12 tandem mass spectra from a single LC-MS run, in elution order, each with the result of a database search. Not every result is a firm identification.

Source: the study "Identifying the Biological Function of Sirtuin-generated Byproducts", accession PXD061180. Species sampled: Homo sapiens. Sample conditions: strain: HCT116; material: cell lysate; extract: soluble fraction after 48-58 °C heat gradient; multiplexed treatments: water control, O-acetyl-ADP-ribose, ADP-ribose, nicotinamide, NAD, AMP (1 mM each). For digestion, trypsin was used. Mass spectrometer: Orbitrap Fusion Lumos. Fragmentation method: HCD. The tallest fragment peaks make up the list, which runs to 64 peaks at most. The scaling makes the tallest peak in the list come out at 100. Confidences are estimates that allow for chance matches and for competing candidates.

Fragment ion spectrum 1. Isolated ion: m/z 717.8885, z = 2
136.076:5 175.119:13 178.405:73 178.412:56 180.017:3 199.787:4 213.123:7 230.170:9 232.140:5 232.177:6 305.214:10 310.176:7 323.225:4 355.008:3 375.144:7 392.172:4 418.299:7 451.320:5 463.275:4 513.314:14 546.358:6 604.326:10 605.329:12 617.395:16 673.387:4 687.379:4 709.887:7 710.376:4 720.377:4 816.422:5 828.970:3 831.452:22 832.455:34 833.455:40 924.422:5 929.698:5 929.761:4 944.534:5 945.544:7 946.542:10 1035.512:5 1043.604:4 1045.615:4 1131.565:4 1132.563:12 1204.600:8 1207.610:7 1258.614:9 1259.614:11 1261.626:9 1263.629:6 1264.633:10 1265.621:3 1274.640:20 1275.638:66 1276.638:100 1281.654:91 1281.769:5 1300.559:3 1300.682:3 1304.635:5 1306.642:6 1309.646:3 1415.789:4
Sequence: (tmtpro)-PSDNLIVC(cam)GR (confidence 85%)
Formula: C54[13C]7H104N16[15N]2O19S
Protein's organism: Homo sapiens
Peak assignments:
* 175.119 = y1
* 232.140 = y2
* 305.214 = cleaved tag
* 375.144 = y3-NH3
* 392.172 = y3
* 604.326 = b3
* 831.452 = b5
* 944.534 = b6
* 1043.604 = b7

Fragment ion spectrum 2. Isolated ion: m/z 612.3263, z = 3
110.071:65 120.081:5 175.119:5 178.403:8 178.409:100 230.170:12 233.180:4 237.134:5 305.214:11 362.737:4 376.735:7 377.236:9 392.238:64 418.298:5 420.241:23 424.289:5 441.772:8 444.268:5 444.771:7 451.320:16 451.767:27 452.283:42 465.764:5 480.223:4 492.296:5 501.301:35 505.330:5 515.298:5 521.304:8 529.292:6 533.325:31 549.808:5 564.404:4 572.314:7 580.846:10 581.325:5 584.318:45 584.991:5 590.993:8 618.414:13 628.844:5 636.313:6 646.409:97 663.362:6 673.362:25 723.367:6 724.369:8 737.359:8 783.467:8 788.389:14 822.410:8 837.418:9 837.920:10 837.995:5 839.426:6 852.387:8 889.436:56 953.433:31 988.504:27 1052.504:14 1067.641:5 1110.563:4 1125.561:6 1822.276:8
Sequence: (tmtpro)-N(deam)LLHVTDTGVGM(ox)TR (confidence 99%)
Formula: C71[13C]7H132N20[15N]2O26S
Protein's organism: Homo sapiens
Peak assignments:
* 110.071 = immonium H
* 175.119 = y1
* 237.134 = HV internal
* 305.214 = cleaved tag
* 392.238 = b4^2
* 420.241 = b1
* 441.772 = b5^2
* 480.223 = y4
* 492.296 = b6^2
* 505.330 = a2
* 533.325 = b2
* 549.808 = b7^2
* 572.314 = y6-CH4SO
* 590.993 = precursor-CH4SO^3
* 618.414 = a3
* 628.844 = b9^2
* 636.313 = y6
* 646.409 = b3
* 673.362 = y7-CH4SO
* 737.359 = y7
* 783.467 = b4
* 788.389 = y8-CH4SO
* 822.410 = b13-NH3^2
* 852.387 = y8
* 889.436 = y9-CH4SO
* 953.433 = y9
* 988.504 = y10-CH4SO
* 1052.504 = y10
* 1125.561 = y11-CH4SO

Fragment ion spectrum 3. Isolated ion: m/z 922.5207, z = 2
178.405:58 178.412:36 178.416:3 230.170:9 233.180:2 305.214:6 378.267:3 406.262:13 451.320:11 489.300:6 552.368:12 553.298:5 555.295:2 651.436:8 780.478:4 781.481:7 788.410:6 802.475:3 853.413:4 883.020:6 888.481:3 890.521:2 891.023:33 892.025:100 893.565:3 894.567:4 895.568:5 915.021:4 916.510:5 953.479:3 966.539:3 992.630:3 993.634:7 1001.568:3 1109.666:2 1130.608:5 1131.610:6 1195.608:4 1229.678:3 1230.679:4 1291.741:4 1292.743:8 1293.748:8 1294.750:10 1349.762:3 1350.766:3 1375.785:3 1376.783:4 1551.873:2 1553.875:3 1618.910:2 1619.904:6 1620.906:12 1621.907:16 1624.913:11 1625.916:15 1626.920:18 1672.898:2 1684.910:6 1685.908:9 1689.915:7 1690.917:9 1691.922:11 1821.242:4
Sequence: (tmtpro)-TM(ox)PSDVLEVTK(tmtpro) (confidence 90%)
Formula: C68[13C]14H140N14[15N]4O26S
Protein's organism: Homo sapiens
Peak assignments:
* 305.214 = cleaved tag
* 378.267 = a1
* 406.262 = b1
* 451.320 = y1
* 489.300 = b2-CH4SO
* 552.368 = y2
* 553.298 = b2
* 651.436 = y3
* 780.478 = y4
* 788.410 = b5-CH4SO
* 890.521 = precursor-CH4SO^2
* 893.565 = y5
* 992.630 = y6
* 1291.741 = y9

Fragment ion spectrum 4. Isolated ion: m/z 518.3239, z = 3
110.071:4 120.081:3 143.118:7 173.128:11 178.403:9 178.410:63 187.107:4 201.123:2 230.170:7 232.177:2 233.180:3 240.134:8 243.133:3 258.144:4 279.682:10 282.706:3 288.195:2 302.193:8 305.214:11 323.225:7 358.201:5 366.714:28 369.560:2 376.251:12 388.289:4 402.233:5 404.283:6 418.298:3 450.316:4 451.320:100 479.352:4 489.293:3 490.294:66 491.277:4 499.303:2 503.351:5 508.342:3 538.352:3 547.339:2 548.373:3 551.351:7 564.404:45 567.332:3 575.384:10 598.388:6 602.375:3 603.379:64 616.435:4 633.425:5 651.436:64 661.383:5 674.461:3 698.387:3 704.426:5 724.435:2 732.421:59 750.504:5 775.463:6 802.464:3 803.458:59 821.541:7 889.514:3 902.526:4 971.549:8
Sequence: (tmtpro)-ANIQ(deam)AVSLK(tmtpro) (confidence 99%)
Formula: C57[13C]14H123N13[15N]4O20
Protein's organism: Homo sapiens
Peak assignments:
* 173.128 = SL-CO internal
* 187.107 = VS internal
* 201.123 = SL internal
* 240.134 = AVS-H2O internal
* 243.133 = IQ(deam) internal
* 258.144 = AVS internal
* 282.706 = y2^2
* 305.214 = cleaved tag
* 376.251 = b1
* 451.320 = y1
* 490.294 = b2
* 564.404 = y2
* 575.384 = a3
* 603.379 = b3
* 633.425 = y3-H2O
* 651.436 = y3
* 704.426 = a4
* 732.421 = b4
* 750.504 = y4
* 775.463 = a5
* 803.458 = b5
* 821.541 = y5
* 902.526 = b6
* 971.549 = b7-H2O

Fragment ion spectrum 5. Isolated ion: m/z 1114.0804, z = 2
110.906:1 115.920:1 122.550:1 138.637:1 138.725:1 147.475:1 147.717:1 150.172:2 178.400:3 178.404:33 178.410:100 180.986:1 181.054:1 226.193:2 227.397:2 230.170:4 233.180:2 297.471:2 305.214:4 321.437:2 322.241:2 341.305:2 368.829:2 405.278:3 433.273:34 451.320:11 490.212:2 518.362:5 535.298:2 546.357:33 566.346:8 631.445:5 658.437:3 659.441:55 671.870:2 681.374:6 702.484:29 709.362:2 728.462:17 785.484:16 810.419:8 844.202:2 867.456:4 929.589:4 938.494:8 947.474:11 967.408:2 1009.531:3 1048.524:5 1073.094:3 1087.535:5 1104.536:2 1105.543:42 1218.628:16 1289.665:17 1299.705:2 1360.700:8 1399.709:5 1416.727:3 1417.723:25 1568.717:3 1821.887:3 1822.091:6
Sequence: (tmtpro)-QLLC(triox)GAAIGTHEDDK(tmtpro) (confidence 90%)
Formula: C81[13C]14H157N21[15N]4O33S
Protein's organism: Homo sapiens
Peak assignments:
* 305.214 = cleaved tag
* 405.278 = a1
* 433.273 = b1
* 451.320 = y1
* 518.362 = a2
* 546.357 = b2
* 566.346 = y2
* 631.445 = a3
* 659.441 = b3
* 681.374 = y3
* 810.419 = y4
* 867.456 = b5
* 938.494 = b6
* 947.474 = y5
* 1009.531 = b7
* 1048.524 = y6
* 1087.535 = y7-H2O
* 1105.543 = y7
* 1218.628 = y8
* 1289.665 = y9
* 1360.700 = y10
* 1568.717 = y12

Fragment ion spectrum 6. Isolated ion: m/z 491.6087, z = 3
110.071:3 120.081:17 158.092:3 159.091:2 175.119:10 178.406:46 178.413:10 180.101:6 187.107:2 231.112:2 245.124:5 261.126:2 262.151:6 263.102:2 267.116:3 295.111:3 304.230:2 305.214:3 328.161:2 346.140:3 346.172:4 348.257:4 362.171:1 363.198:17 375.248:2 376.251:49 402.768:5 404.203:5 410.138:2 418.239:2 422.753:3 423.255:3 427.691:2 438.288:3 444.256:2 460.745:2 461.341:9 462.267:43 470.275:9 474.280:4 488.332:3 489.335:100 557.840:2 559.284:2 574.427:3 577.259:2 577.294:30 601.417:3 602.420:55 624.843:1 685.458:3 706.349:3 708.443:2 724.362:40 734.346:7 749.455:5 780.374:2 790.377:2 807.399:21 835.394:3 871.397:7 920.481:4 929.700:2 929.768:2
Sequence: (tmtpro)-AIIM(ox)FDVTSR (confidence 99%)
Formula: C59[13C]7H110N14[15N]2O19S
Protein's organism: Homo sapiens
Peak assignments:
* 120.081 = immonium F
* 158.092 = y1-NH3
* 175.119 = y1
* 245.124 = y2-NH3
* 261.126 = IM(ox) internal
* 262.151 = y2
* 263.102 = FD internal
* 267.116 = M(ox)F-CO internal
* 295.111 = M(ox)F internal
* 305.214 = cleaved tag
* 346.172 = y3-NH3
* 348.257 = a1
* 362.171 = FDV internal
* 363.198 = y3
* 376.251 = b1
* 410.138 = M(ox)FD internal
* 427.691 = y7-NH3^2
* 444.256 = y4-H2O
* 461.341 = a2
* 462.267 = y4
* 470.275 = precursor-CH4SO^3
* 489.335 = b2
* 559.284 = y5-H2O
* 574.427 = a3
* 577.294 = y5
* 602.420 = b3
* 685.458 = b4-CH4SO
* 706.349 = y6-H2O
* 724.362 = y6
* 749.455 = b4
* 807.399 = y7-CH4SO
* 871.397 = y7
* 920.481 = y8-CH4SO

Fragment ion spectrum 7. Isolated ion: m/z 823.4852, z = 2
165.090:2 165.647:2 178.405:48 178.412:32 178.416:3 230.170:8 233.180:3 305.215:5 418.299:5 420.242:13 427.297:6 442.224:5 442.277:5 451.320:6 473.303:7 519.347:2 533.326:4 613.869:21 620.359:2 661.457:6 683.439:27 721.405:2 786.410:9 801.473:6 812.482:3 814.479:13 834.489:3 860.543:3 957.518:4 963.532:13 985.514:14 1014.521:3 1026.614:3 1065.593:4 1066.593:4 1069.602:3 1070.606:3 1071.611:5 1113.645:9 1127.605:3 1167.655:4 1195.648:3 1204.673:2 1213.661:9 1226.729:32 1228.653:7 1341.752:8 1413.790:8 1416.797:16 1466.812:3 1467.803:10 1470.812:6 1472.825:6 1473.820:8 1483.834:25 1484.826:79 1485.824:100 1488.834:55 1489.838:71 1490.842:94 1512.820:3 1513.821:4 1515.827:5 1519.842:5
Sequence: (tmtpro)-DLSTIEPLK(tmtpro) with a sodium ion in place of a proton (+21.982 Da); the site is not settled (confidence 60%) / (tmtpro)-DISTLEPLK(tmtpro), carrying a sodium ion in place of a proton (+21.982 Da) at an undetermined site (confidence 30%)
Peak assignments under the best match:
* 305.215 = cleaved tag
* 420.242 = b1
* 451.320 = y1
* 533.326 = b2
* 613.869 = y8^2
* 620.359 = b3
* 661.457 = y3
* 721.405 = b4
* 812.482 = y4
* 814.479 = precursor-H2O^2
* 834.489 = b5
* 957.518 = a6
* 985.514 = b6
* 1026.614 = y6
* 1113.645 = y7
* 1167.655 = a8
* 1195.648 = b8
* 1226.729 = y8

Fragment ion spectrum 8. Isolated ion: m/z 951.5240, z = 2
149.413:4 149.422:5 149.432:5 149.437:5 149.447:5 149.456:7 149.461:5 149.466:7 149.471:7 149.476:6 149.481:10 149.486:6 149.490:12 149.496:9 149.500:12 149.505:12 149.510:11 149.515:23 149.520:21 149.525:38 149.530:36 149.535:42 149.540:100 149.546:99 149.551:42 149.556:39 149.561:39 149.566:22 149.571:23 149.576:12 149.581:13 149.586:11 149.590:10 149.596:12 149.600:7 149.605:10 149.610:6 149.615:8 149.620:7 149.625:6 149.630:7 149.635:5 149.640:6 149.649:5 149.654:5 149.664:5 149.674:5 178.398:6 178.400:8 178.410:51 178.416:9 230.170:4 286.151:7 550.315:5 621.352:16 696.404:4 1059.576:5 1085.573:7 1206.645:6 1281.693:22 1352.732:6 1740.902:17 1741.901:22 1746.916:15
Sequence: (tmtpro)-GSTAPVGGGAFPTIVE(-h2o)R (confidence 25%) / (tmtpro)-GSTAPVGGGAFPT(-h2o)IVER (confidence 10%)
Peak assignments under the best match:
* 286.151 = y2
* 550.315 = b3
* 621.352 = b4
* 696.404 = y6
* 1059.576 = b10
* 1085.573 = y11
* 1206.645 = b11
* 1281.693 = y13
* 1352.732 = y14

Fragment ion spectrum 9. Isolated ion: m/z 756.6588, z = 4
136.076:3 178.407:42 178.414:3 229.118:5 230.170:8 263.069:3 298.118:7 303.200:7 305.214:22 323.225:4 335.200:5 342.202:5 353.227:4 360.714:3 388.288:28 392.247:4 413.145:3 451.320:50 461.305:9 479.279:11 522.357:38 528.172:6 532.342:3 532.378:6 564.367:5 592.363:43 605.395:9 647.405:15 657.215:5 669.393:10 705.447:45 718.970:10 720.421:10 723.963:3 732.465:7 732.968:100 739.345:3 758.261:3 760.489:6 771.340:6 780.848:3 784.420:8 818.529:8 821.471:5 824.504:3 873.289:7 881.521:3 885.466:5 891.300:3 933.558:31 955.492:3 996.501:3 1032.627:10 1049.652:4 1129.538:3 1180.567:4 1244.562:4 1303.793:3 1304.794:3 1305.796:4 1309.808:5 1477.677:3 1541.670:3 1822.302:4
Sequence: (tmtpro)-SSILLDVK(tmtpro)PW(diox)DDETDM(ox)AK(tmtpro) (confidence 85%)
Formula: C114[13C]21H218N24[15N]6O44S
Protein's organism: Homo sapiens
Peak assignments:
* 229.118 = LD internal
* 263.069 = DM(ox) internal
* 303.200 = y3-CH4SO^2
* 305.214 = cleaved tag
* 335.200 = y3^2
* 342.202 = LLD internal
* 392.247 = b1
* 451.320 = y1
* 479.279 = b2
* 522.357 = y2
* 532.378 = VK(tmtpro) internal
* 564.367 = a3
* 592.363 = b3
* 605.395 = y3-CH4SO
* 647.405 = DVK(tmtpro) internal
* 669.393 = y3
* 705.447 = b4
* 720.421 = y4-CH4SO
* 723.963 = b8-H2O^2
* 732.968 = b8^2
* 760.489 = LDVK(tmtpro) internal
* 771.340 = y10-H2O^2
* 784.420 = y4
* 818.529 = b5
* 821.471 = y5-CH4SO
* 881.521 = b10-H2O^2
* 885.466 = y5
* 933.558 = b6
* 996.501 = y11^2
* 1032.627 = b7
* 1129.538 = y7
* 1180.567 = y8-CH4SO
* 1244.562 = y8
* 1541.670 = y10-H2O

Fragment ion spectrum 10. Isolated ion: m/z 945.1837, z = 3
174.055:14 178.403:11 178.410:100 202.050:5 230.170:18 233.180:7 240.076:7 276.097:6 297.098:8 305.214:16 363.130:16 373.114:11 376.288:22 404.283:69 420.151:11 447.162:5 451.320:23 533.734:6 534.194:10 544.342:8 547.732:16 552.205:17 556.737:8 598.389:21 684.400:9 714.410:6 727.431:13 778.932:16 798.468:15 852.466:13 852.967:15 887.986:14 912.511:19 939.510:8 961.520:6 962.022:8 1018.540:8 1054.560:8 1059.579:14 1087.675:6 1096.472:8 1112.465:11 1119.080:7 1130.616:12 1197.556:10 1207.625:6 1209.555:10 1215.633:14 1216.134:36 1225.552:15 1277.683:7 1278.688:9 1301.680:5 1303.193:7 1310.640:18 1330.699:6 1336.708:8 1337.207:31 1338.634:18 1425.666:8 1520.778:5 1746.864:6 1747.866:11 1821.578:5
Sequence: (tmtpro)-VPD(-h2o)GK(tmtpro)PENEFAFNAEFK(tmtpro) (confidence 85%)
Formula: C113[13C]21H200N24[15N]6O36
Protein's organism: Homo sapiens
Peak assignments:
* 305.214 = cleaved tag
* 376.288 = a1
* 404.283 = b1
* 451.320 = y1
* 544.342 = b5^2
* 598.389 = y2
* 684.400 = PD(-h2o)GK(tmtpro) internal
* 714.410 = b8^2
* 727.431 = y3
* 778.932 = b9^2
* 798.468 = y4
* 852.466 = b10^2
* 852.967 = b10^2 13C
* 887.986 = b11^2
* 912.511 = y5
* 939.510 = precursor-NH3^3
* 961.520 = b12^2
* 962.022 = b12^2 13C
* 1018.540 = b13^2
* 1059.579 = y6
* 1087.675 = b5
* 1130.616 = y7
* 1215.633 = y16^2
* 1216.134 = y16^2 13C
* 1277.683 = y8
* 1278.688 = y8 13C
* 1520.778 = y10
* 1746.864 = y12
* 1747.866 = y12 13C

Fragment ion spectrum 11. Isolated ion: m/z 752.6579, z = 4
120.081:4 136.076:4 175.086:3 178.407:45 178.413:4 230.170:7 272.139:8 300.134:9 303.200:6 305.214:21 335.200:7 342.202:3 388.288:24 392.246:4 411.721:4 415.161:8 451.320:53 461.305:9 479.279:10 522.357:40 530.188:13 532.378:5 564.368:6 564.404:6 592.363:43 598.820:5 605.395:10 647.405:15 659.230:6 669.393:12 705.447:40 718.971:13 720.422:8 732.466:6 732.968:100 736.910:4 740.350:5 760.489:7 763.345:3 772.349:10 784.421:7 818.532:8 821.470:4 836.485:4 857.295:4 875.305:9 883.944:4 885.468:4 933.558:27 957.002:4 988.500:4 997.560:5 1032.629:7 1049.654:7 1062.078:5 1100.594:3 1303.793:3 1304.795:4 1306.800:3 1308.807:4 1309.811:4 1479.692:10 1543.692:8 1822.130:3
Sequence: (tmtpro)-SSILLDVK(tmtpro)PW(ox)DDETDM(ox)AK(tmtpro) (confidence 60%) / (tmtpro)-SSILLDVK(tmtpro)P(ox)WDDETDM(ox)AK(tmtpro) (confidence 15%)
Peak assignments under the best match:
* 272.139 = PW(ox)-CO internal
* 300.134 = PW(ox) internal
* 303.200 = y3-CH4SO^2
* 305.214 = cleaved tag
* 335.200 = y3^2
* 342.202 = LLD internal
* 392.246 = b1
* 415.161 = PW(ox)D internal
* 451.320 = y1
* 479.279 = b2
* 522.357 = y2
* 530.188 = PW(ox)DD internal
* 532.378 = VK(tmtpro) internal
* 564.368 = a3
* 592.363 = b3
* 605.395 = y3-CH4SO
* 647.405 = DVK(tmtpro) internal
* 659.230 = PW(ox)DDE internal
* 669.393 = y3
* 705.447 = b4
* 720.422 = y4-CH4SO
* 732.968 = b8^2
* 740.350 = y10-CH4SO^2
* 760.489 = LDVK(tmtpro) internal
* 763.345 = y10-H2O^2
* 772.349 = y10^2
* 784.421 = y4
* 818.532 = b5
* 821.470 = y5-CH4SO
* 885.468 = y5
* 933.558 = b6
* 988.500 = y11^2
* 997.560 = b12^2
* 1032.629 = b7
* 1062.078 = b13^2
* 1479.692 = y10-CH4SO
* 1543.692 = y10

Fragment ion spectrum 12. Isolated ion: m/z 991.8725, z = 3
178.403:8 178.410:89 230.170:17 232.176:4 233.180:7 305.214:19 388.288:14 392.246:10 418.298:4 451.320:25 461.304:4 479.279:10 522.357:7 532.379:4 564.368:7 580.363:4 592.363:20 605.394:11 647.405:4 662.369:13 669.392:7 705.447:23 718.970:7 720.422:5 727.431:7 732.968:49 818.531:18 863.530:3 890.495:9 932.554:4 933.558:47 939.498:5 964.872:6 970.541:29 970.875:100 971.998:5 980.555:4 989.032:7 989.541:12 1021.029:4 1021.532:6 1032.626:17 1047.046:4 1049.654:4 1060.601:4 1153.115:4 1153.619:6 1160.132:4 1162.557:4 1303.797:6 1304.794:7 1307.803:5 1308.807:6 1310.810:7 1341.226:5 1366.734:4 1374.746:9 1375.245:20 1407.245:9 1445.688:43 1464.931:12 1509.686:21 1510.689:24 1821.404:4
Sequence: (tmtpro)-SSILLDVK(tmtpro)PWDD(-h2o)ETDM(ox)AK(tmtpro) (confidence 40%) / (tmtpro)-SSILLDVK(tmtpro)PWD(-h2o)DETDM(ox)AK(tmtpro) (confidence 40%)
Peak assignments under the best match:
* 305.214 = cleaved tag
* 392.246 = b1
* 451.320 = y1
* 479.279 = b2
* 522.357 = y2
* 564.368 = a3
* 592.363 = b3
* 605.394 = y3-CH4SO
* 647.405 = DVK(tmtpro) internal
* 669.392 = y3
* 705.447 = b4
* 720.422 = y4-CH4SO
* 732.968 = b8^2
* 818.531 = b5
* 933.558 = b6
* 970.541 = precursor-CH4SO^3
* 980.555 = b12^2
* 989.032 = y12-CH4SO^2
* 989.541 = y12-CH4SO^2 13C
* 1021.029 = y12^2
* 1021.532 = y12^2 13C
* 1032.626 = b7
* 1153.115 = b15^2
* 1153.619 = b15^2 13C
* 1162.557 = y8-CH4SO
* 1445.688 = y10-CH4SO
* 1464.931 = b8
* 1509.686 = y10
* 1510.689 = y10 13C